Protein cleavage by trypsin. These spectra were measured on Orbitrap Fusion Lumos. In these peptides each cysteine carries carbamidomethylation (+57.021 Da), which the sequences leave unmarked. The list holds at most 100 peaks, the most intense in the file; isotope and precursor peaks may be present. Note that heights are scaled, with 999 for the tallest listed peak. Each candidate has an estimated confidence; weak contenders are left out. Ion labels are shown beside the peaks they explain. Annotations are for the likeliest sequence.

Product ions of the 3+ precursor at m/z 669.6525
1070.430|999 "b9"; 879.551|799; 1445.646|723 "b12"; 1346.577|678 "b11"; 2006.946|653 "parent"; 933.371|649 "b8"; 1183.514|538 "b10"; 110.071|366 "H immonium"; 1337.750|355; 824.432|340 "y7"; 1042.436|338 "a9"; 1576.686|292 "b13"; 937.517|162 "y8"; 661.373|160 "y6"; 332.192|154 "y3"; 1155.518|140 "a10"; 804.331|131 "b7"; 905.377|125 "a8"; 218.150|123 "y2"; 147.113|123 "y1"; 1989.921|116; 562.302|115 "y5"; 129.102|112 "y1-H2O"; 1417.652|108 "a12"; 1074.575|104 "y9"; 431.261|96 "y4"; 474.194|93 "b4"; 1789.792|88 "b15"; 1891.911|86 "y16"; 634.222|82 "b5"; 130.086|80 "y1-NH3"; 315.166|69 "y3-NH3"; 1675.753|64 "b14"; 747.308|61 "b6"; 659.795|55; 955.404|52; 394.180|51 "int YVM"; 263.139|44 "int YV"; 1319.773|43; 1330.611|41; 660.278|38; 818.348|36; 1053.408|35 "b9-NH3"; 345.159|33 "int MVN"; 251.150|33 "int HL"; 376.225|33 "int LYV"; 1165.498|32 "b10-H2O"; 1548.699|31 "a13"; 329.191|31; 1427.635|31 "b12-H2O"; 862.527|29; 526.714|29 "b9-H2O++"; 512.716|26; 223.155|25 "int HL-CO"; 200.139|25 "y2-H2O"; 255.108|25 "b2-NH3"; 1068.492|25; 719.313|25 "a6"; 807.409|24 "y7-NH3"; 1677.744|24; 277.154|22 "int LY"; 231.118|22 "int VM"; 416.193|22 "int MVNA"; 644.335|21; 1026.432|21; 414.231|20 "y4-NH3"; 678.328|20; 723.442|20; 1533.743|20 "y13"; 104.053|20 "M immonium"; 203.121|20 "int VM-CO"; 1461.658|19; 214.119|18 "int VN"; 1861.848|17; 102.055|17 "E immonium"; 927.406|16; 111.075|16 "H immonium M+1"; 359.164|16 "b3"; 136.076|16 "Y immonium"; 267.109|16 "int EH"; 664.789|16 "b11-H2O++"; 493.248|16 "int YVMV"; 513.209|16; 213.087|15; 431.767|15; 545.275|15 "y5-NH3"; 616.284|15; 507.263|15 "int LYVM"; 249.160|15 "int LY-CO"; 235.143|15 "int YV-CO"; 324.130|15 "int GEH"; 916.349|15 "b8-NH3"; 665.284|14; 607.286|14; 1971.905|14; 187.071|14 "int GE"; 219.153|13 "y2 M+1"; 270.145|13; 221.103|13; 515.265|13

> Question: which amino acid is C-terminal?
Lysine (K)

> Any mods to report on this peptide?
No, there is none to report.

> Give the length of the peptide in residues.
A total of 17 residues.

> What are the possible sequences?
DRSDCLGEHLYVMVNAK, probability 99%

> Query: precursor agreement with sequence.
We calculate m/z 669.6523, so the error is +0.3 ppm.